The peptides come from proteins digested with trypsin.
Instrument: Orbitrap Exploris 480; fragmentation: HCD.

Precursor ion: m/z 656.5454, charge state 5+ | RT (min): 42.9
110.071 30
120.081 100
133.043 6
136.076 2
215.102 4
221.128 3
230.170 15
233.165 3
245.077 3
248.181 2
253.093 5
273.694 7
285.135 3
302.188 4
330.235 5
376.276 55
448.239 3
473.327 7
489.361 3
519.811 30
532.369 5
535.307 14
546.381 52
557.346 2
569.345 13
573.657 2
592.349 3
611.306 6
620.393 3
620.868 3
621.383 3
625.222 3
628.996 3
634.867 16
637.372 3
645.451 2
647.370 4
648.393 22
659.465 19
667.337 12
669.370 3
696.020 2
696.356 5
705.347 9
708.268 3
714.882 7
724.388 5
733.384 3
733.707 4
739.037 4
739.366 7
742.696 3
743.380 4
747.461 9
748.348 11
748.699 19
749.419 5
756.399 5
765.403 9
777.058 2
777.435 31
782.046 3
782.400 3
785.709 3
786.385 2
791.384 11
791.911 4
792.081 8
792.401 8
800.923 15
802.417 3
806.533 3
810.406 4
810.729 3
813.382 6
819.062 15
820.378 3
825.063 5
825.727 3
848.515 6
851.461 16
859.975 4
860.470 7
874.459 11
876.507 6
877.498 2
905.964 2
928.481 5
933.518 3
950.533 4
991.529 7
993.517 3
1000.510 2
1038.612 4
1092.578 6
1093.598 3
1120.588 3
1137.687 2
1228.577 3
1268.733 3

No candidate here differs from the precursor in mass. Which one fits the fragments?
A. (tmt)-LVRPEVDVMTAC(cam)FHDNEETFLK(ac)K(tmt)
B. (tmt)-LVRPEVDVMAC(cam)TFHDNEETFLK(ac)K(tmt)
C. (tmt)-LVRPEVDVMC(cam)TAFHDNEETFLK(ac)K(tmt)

C.

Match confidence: very likely, 90%
Explained peaks: 376.28 -> y1; 546.38 -> y2; 273.69 -> y2²⁺; 659.47 -> y3; 330.24 -> y3²⁺; 806.53 -> y4; 819.06 -> y18³⁺; 1038.61 -> b7; 519.81 -> b7²⁺; 1137.69 -> b8; 569.35 -> b8²⁺; 1268.73 -> b9; 634.87 -> b9²⁺; 714.88 -> b10²⁺; 765.40 -> b11²⁺; 800.92 -> b12²⁺; 874.46 -> b13²⁺; 629.00 -> b14³⁺; 1000.51 -> b15²⁺; 667.34 -> b15³⁺; 705.35 -> b16³⁺; 791.38 -> b18³⁺; 825.06 -> b19³⁺; 756.40 -> b11-H2O²⁺; 791.91 -> b12-H2O²⁺; 792.40 -> b12-NH3²⁺; 1228.58 -> b19-NH3²⁺; 215.10 -> internal VD; 253.09 -> internal HD; 285.14 -> internal FH; 110.07 -> immonium H; 120.08 -> immonium F; 133.04 -> immonium C(cam); 230.17 -> whole tag